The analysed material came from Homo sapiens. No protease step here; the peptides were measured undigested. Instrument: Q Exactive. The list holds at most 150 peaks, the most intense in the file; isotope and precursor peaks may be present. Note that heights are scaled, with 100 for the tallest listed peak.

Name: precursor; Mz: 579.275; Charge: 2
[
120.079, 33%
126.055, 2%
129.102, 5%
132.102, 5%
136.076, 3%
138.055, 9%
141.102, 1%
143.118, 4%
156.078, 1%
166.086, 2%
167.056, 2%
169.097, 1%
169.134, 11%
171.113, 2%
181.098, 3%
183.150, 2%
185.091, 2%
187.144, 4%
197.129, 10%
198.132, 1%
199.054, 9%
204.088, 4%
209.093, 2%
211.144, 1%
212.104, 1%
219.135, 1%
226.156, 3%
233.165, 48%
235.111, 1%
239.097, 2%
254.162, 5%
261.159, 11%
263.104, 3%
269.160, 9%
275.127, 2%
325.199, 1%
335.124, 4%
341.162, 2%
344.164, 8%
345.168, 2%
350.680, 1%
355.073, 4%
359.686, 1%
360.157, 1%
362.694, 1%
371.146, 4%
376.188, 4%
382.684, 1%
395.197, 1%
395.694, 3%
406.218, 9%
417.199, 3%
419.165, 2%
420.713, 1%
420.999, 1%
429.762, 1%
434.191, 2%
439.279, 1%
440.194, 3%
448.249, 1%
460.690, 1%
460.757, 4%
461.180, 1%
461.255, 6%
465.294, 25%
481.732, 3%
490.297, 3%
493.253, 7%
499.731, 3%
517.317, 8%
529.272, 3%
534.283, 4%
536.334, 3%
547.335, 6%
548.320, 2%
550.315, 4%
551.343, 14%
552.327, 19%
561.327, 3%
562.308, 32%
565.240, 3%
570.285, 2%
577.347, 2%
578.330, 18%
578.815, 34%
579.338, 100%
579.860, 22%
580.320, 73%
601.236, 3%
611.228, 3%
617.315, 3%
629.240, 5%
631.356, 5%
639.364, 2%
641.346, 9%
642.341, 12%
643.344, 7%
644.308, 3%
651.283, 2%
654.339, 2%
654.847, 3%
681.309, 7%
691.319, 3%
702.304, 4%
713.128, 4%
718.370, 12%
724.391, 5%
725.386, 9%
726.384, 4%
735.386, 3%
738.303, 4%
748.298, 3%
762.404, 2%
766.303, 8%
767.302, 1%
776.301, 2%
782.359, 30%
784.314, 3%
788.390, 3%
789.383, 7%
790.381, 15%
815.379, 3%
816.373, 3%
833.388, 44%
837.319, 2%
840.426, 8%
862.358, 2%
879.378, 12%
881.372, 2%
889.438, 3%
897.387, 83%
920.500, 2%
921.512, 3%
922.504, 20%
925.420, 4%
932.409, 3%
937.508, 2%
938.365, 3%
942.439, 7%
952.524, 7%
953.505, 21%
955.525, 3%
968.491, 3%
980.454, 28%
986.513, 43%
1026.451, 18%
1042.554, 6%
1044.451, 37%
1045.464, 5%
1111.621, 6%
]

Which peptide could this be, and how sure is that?
LFDTM(ox)QHHL 99%

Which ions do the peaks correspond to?
120.079 (immonium F); 132.102 (y1); 233.165 (a2); 261.159 (b2); 269.160 (y2); 341.162 (y5^2); 376.188 (b3); 382.684 (y6-18^2); 406.218 (y3); 440.194 (y7-18^2); 534.283 (y4); 617.315 (y5-64); 681.309 (y5); 782.359 (y6); 833.388 (y7-64); 879.378 (y7-18); 897.387 (y7); 980.454 (y8-64); 1026.451 (b8); 1044.451 (y8)